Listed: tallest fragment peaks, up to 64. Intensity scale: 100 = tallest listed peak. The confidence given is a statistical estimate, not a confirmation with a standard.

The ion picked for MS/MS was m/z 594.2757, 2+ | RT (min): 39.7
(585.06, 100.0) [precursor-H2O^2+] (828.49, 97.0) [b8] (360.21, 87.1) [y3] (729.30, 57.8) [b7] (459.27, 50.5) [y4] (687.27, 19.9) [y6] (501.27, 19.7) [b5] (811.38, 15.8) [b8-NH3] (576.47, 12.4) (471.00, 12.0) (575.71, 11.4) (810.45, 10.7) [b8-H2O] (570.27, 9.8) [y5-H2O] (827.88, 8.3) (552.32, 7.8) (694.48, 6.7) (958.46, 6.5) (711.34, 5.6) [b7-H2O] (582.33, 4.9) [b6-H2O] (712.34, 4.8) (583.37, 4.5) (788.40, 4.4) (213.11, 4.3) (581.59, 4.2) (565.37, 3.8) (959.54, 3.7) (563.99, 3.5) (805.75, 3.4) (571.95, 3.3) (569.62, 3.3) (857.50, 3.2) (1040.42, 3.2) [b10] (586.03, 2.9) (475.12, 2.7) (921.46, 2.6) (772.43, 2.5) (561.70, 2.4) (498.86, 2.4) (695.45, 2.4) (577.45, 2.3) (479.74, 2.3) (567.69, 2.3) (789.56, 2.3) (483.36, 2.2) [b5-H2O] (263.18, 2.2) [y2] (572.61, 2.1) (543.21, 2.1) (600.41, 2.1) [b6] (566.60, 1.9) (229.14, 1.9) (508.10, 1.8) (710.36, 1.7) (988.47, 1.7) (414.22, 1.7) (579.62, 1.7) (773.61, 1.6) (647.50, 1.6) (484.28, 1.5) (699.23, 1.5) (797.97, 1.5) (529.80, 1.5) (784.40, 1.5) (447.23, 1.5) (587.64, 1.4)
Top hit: INSGEVEVPDE 99%
Molecular formula: C49H78N12O22
Explained intensity: 74%
Cleavages seen: 6 of 10
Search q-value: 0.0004
Source protein: Large ribosomal subunit protein uL11 (A0A8W8N1Z8)
Residues whose order the peaks leave open: I1-E5

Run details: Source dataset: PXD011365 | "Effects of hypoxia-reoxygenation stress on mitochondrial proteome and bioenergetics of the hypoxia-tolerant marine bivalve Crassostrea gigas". Organism: Magallana gigas. Conditions of this sample: material: gill mitochondria. Protease for the digest: trypsin. Fragmentation was done with CID. Low-resolution MS/MS; allow 0.5 m/z on fragment masses.